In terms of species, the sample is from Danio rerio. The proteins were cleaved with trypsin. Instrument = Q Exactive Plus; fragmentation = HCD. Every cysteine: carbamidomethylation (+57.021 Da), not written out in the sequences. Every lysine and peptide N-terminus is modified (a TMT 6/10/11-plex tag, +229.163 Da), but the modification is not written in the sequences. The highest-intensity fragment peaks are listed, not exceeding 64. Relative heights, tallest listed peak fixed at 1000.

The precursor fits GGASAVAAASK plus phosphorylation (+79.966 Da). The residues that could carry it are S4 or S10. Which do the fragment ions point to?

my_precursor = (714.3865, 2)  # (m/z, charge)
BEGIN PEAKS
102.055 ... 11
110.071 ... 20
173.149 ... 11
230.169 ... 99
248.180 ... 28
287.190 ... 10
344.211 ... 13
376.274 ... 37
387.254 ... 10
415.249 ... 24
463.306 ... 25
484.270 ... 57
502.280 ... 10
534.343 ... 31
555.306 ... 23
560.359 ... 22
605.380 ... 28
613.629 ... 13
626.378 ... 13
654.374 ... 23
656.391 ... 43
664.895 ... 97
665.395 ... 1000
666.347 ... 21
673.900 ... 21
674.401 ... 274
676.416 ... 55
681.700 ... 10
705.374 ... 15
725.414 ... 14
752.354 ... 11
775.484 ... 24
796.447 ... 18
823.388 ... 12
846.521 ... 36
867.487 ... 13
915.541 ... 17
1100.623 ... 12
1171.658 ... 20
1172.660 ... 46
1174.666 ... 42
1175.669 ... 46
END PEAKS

Fits S4, not S10: y3 at 534.343, y5 at 676.416 and y7 at 846.521. The modified site is S4, giving GGAS[Phospho]AVAAASK.

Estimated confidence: almost certain
Peaks accounted for: 376.274 y1 +K, 463.306 y2 +S, 534.343 y3 +A, 605.380 y4 +A, 676.416 y5 +A, 775.484 y6 +V, 846.521 y7 +A, 287.190 b1 +G, 344.211 b2 +G, 415.249 b3 +A, 752.354 b6 +S[Phospho]AV, 823.388 b7 +A, 915.541 y8-H3PO4, 484.270 b4-H3PO4, 555.306 b5-H3PO4, 654.374 b6-H3PO4, 725.414 b7-H3PO4, 796.447 b8-H3PO4, 867.487 b9-H3PO4, 387.254 a3, 665.395 precursor-H3PO4^2, 705.374 precursor-H2O^2, 230.169 tag ion